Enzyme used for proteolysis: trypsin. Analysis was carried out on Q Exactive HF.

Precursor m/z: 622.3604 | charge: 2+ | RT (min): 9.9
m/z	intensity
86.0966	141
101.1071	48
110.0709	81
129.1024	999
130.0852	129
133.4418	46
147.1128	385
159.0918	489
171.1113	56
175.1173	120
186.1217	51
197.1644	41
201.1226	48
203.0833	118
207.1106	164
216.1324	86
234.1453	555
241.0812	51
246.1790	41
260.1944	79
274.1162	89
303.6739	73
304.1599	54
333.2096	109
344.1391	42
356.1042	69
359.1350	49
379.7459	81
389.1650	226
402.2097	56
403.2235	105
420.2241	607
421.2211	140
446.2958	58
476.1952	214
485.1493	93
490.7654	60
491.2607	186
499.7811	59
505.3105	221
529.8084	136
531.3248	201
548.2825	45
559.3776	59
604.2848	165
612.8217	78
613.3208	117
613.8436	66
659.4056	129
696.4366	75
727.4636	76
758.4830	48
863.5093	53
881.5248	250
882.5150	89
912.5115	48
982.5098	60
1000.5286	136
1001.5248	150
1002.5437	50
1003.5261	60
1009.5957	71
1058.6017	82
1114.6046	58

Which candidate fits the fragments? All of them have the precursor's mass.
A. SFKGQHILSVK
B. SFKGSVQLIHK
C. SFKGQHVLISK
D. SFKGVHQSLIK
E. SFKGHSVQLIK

SFKGQHILSVK, listed as A. For the b and y ions, the match counts are 12 for A, 5 for B, 9 for C, 6 for D and 6 for E.

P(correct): 0.99
Ions assigned: 86.0966 (Imm-L/I); 101.1071 (Imm-K); 110.0709 (Imm-H); 129.1024 (y1-H2O); 130.0852 (y1-NH3); 147.1128 (y1); 207.1106 (a2); 246.1790 (y2); 333.2096 (y3); 402.2097 (b4-H2O); 420.2241 (b4); 446.2958 (y4); 490.7654 (b9-H2O^2); 491.2607 (b9-NH3^2); 499.7811 (b9^2); 505.3105 (y9^2); 548.2825 (b5); 559.3776 (y5); 613.8436 (p-NH3^2); 696.4366 (y6); 863.5093 (y8-H2O); 881.5248 (y8); 1009.5957 (y9)